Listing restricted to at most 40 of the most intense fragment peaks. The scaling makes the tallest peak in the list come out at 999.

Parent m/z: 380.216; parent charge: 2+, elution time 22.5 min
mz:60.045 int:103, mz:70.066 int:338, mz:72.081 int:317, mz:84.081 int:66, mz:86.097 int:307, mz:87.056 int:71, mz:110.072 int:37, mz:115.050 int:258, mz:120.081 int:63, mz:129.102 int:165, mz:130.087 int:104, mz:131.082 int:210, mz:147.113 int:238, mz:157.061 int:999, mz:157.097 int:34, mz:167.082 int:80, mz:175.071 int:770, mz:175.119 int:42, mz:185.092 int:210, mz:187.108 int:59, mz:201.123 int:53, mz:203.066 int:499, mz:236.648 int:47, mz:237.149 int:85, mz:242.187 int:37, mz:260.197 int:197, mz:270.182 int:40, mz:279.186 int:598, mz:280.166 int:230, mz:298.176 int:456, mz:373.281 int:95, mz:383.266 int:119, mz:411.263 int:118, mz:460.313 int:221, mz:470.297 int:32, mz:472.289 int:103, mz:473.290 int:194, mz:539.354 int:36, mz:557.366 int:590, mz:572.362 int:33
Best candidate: SDPSIIK (prob. 99%)
Elemental formula: C33H58N8O12
Theoretical neutral mass: 758.4174 Da
Share of listed intensity explained: 68%
Bond coverage: 5 of 6
Protein's organism: Frankia alni
Peak annotations: 147.113: y1, 260.197: y2, 373.281: y3, 460.313: y4, 557.366: y5, 279.186: y5++, 203.066: b2, 129.102: y1-H2O, 130.087: y1-NH3, 242.187: y2-H2O, 539.354: y5-H2O, 270.182: y5-H2O++, 60.045: a1, 175.071: a2, 157.097: PS-CO internal, 167.082: PS-H2O internal, 185.092: PS internal, 201.123: SI internal, 280.166: PSI-H2O internal, 298.176: PSI internal, 411.263: PSII internal, 70.066: imm P, 84.081: imm K-NH3, 86.097: imm L/I

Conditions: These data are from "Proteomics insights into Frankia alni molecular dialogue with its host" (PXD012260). The sample was prepared from Frankia alni ACN14a. Sample details: strain: ACN14a. Protease used: trypsin. Instrument: Q Exactive.